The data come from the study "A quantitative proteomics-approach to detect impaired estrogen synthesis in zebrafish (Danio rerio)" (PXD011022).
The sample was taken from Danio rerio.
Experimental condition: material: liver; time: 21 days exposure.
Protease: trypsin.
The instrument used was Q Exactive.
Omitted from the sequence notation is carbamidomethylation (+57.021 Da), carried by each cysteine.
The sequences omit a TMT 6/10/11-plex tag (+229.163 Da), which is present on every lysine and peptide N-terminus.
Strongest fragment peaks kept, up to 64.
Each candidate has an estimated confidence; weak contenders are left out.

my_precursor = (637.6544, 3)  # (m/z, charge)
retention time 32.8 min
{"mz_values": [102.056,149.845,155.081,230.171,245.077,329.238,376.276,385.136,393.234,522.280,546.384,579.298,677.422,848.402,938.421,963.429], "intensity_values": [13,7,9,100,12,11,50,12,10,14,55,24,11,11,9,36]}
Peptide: YEGPGDDEAAMGIK (confidence 99%)
Mods: only the fixed ones
Chemical formula: C77[13C]8H133N17[15N]2O28S
Theoretical neutral mass: 1909.9497 Da
Mass error: -4.4 ppm
Backbone bonds with an ion: 8 of 13
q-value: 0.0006
Peaks accounted for: imm(E) = 102.056; int GP = 155.081; tag ion = 230.171; int DE = 245.077; y1 = 376.276; int PGDD = 385.136; b1 = 393.234; b2 = 522.280; y3 = 546.384; b3 = 579.298; y4 = 677.422; b6 = 848.402; b7 = 963.429